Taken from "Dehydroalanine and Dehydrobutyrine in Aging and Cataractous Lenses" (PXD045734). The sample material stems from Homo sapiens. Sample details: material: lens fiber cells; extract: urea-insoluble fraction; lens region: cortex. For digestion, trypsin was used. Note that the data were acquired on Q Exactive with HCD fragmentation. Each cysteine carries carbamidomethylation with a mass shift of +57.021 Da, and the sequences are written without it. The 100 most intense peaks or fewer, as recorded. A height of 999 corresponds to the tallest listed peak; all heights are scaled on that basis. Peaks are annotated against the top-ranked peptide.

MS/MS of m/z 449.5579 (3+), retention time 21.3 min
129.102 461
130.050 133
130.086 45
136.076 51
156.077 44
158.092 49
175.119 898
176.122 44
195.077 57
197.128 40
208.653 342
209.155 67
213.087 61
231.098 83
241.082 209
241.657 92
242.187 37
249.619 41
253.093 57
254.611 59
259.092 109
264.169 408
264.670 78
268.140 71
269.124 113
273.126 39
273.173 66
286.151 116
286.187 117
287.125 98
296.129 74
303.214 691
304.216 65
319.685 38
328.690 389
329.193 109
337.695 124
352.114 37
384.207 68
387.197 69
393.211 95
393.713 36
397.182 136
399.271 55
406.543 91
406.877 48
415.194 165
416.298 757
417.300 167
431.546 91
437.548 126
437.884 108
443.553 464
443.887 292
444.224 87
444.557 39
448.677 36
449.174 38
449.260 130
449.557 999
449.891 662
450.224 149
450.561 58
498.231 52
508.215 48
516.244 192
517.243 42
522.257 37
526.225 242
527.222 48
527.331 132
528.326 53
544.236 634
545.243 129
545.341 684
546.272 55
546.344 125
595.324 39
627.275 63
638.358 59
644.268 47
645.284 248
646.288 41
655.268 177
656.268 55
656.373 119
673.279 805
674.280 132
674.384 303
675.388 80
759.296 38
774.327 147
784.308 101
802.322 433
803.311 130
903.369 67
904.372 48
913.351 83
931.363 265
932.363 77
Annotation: 449.56 (precursor^3), 175.12 (y(1)), 673.28 (b(5)), 416.30 (y(3)), 303.21 (y(2)), 545.34 (y(4)), 449.89 (precursor^3 13C), 544.24 (b(4)), 443.55 (precursor-H2O^3), 802.32 (b(6)), 328.69 (y(5)-H2O^2), 208.65 (y(3)^2), 674.38 (y(5)), 443.89 (precursor-H2O^3 13C), 931.36 (b(7)), 645.28 (a(5)), 526.23 (b(4)-H2O), 241.08 (internal EE-H2O), 516.24 (a(4)), 655.27 (b(5)-H2O), 417.30 (y(3) 13C), 415.19 (b(3)), 450.22 (precursor^3 13C2), 774.33 (a(6)), 397.18 (b(3)-H2O), 527.33 (y(4)-H2O), 674.28 (b(5) 13C), 545.24 (b(4) 13C), 546.34 (y(4) 13C), 337.70 (y(5)^2), 656.37 (y(5)-H2O), 286.19 (y(2)-NH3), 286.15 (b(2)), 269.12 (b(2)-NH3), 259.09 (internal EE), 329.19 (y(5)-H2O^2 13C), 784.31 (b(6)-H2O), 393.21 (y(6)-H2O^2), 406.54 (y(9)^3), 444.22 (precursor-H2O^3 13C2), 231.10 (internal EE-CO), 913.35 (b(7)-H2O), 675.39 (y(5) 13C), 932.36 (b(7) 13C), 268.14 (b(2)-H2O), 387.20 (a(3)), 903.37 (a(7)), 209.16 (y(3)^2 13C), 273.17 (y(4)^2), 304.22 (y(2) 13C), 450.56 (precursor^3 13C3), 399.27 (y(3)-NH3), 656.27 (b(5)-H2O 13C), 158.09 (y(1)-NH3), 406.88 (y(9)^3 13C), 904.37 (a(7) 13C), 176.12 (y(1) 13C), 517.24 (a(4) 13C), 646.29 (a(5) 13C), 444.56 (precursor-H2O^3 13C3), 522.26 (y(8)-H2O^2), 242.19 (internal LK), 393.71 (y(6)-H2O^2 13C)
Potential peptides: {"EREEEEQ[+0.9840]LKR": "confident"}
Mods: deamidation on Q7